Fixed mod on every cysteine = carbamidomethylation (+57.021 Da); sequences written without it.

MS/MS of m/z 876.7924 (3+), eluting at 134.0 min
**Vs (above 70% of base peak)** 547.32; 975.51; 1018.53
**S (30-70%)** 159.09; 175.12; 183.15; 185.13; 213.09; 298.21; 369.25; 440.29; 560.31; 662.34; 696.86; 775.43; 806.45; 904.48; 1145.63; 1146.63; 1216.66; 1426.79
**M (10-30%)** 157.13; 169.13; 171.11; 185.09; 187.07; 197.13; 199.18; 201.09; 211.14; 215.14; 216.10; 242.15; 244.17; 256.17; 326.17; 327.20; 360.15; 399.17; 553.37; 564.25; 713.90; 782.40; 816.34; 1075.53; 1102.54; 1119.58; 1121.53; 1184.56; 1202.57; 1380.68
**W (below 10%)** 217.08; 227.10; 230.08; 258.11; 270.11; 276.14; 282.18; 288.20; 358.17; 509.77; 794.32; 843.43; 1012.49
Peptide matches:
  ALLAALDGSCETPIAGLAELDGTTLR (99%)
Precursor mass error: +2.9 ppm
Bond coverage: 15 of 25
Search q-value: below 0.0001
From protein: Porphobilinogen deaminase (hemC, Q5LMB4)
Protein positions: 245-270
Protein's organism: Ruegeria pomeroyi
Observed mass: 2627.355 Da
Order not shown by the fragments: A1-L2, D7-T12, P13-I14, G16-L17, G22-T24
Labelled peaks: a2 = 157.13, internal GL = 171.11, y1 = 175.12, internal PI-28 = 183.15, b2 = 185.13, internal TL-18 = 197.13, internal AE = 201.09, internal PI = 211.14, internal TL = 215.14, internal IAG = 242.15, internal LAA = 256.17, internal PIA = 282.18, y2 = 288.20, b3 = 298.21, b4 = 369.25, b5 = 440.29, y5 = 547.32, b6 = 553.37, y6 = 662.34, y14^2 = 713.90, y7 = 775.43, y8 = 904.48, y9 = 975.51, y11 = 1145.63, y11+i = 1146.63, b12-18 = 1184.56, b12 = 1202.57, y12 = 1216.66, y14 = 1426.79
Looks chimeric with: ETWFETLCAQELTPDFVASVQR, 3+, precursor 876.42. Ions: y5 = 560.31, b4 = 564.25, y7 = 806.45, y9 = 1018.53, y10 = 1119.58

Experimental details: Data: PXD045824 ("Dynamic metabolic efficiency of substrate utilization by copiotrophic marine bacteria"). The study's record names Alteromonas macleodii and Ruegeria pomeroyi DSS-3. Experimental condition: strain: DSS-3; material: cells; medium: acetate. The enzyme used for digestion was trypsin. Spectrometer: Orbitrap Fusion.